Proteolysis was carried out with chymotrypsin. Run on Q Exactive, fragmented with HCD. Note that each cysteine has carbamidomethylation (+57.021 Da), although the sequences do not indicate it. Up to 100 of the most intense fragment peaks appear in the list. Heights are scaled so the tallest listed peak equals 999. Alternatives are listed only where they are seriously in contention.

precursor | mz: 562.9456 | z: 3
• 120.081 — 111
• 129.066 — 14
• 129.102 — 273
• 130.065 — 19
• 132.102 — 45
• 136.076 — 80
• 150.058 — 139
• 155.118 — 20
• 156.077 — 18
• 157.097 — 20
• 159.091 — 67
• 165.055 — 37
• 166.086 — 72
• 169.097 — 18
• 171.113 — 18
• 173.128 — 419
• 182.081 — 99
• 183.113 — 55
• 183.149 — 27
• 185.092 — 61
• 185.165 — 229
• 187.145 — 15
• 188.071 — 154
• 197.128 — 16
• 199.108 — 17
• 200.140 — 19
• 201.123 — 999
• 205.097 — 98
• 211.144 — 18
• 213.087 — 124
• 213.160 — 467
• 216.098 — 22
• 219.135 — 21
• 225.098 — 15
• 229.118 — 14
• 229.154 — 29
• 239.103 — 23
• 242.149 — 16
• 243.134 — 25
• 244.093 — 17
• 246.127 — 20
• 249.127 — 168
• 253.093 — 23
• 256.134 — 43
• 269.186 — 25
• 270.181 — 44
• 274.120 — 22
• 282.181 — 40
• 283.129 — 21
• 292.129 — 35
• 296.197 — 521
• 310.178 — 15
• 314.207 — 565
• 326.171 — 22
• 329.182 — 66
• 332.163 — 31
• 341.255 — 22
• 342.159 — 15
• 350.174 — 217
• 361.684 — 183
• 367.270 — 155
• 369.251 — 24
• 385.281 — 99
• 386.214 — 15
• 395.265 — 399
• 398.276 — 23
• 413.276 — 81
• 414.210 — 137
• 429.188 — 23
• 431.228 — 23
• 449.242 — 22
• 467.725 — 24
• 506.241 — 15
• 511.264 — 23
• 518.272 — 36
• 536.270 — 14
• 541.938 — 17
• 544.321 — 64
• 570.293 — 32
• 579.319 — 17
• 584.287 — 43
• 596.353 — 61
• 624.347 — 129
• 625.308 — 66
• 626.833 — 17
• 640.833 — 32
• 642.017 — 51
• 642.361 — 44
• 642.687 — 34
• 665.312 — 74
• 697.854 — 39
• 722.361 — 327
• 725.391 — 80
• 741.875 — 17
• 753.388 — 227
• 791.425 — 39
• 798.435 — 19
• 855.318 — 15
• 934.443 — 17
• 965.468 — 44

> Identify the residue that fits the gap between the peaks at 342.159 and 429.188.
The two peaks differ by 87.029; this matches serine (S), residue mass 87.032.

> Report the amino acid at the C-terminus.
Tryptophan, W.

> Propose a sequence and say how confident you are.
  REGAPIEPDPPVSHW [99%]

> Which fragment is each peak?
159.091 is imm W, 205.097 is y1, 256.134 is b5^2, 342.159 is y2, 361.684 is y6^2, 386.214 is a4, 414.210 is b4, 429.188 is y3, 467.725 is y8^2, 511.264 is b5, 596.353 is a6, 624.347 is b6, 625.308 is y5, 722.361 is y6, 725.391 is a7, 741.875 is b14^2, 753.388 is b7, 934.443 is y8, 965.468 is b9

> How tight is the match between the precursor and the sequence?
A theoretical m/z of 562.9460 puts the error at -0.7 ppm.